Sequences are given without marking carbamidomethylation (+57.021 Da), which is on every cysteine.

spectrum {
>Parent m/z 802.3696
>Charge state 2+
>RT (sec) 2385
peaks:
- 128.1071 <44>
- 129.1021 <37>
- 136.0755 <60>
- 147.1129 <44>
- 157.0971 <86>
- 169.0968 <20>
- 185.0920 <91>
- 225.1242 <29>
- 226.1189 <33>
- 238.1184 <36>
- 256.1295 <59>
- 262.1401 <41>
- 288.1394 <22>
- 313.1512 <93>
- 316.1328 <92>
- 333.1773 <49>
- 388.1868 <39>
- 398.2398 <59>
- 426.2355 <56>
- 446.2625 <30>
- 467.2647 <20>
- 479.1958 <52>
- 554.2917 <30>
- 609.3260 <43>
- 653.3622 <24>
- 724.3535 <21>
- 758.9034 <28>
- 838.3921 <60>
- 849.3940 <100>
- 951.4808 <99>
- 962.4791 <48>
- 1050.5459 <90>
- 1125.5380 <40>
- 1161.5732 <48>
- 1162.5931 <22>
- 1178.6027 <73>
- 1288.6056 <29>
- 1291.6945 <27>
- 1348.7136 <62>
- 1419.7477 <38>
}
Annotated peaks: 147.11 is y1 | 849.39 is y9 | 962.48 is y10 | 1125.54 is y11 | 1288.61 is y12 | 316.13 is b2 | 479.20 is b3 | 129.10 is y1-H2O | 128.11 is a1 | 288.14 is a2 | 136.08 is immonium Y
ID: (+42.01)-LCYYIGATDDAATK 0.40

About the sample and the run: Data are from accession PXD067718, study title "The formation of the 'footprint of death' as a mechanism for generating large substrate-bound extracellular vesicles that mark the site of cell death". Sample source (organism): Homo sapiens. The sample: strain: A431; treatment: BH3-mimetic cocktail (ABT-737 plus S63845); dose: 2.5 µM ABT-737, 0.5 µM S63845. Cleavage enzyme: trypsin. Measured on Orbitrap Eclipse (HCD).